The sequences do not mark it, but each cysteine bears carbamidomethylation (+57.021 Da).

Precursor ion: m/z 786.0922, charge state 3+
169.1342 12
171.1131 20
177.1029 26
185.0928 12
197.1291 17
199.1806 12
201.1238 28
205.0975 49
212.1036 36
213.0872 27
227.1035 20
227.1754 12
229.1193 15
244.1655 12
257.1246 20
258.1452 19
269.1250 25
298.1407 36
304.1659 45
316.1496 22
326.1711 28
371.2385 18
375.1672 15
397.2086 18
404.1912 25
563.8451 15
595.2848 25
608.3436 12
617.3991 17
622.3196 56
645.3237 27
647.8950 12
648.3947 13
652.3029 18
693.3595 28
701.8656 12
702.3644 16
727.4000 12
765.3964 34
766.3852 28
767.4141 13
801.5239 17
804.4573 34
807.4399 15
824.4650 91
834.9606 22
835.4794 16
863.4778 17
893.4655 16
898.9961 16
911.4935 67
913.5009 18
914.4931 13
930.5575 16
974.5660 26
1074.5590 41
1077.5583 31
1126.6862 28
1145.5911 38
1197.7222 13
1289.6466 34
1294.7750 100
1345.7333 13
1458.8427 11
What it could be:
* GFVAGQAGPNYPAPVEAIKTIQK - 0.99
Modifications: none
Chemical formula: C108H170N28O31
Monoisotopic mass: 2355.2587 Da
Share of listed intensity explained: 32%
Backbone bonds with an ion: 10 of 22
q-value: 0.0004
Residues the ladder does not order: G1-F2, A4-Q6, G8-Y11, P14-V15, A17-I18, K19-K23
What each peak is: 617.40: y5, 801.52: y7, 930.56: y8, 1126.69: y10, 563.85: y10++, 1197.72: y11, 1294.78: y12, 647.90: y12++, 863.48: y16++, 899.00: y17++, 205.10: b2, 304.17: b3, 258.15: y2-NH3, 177.10: a2, 257.12: int(AGQ), 269.13: int(GPN), 326.17: int(PVE), 375.17: int(PNY), 397.21: int(APVE), 648.39: y12++ isotope

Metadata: Digested with trypsin. Tandem mass spectra were obtained on Q Exactive HF by means of HCD fragmentation.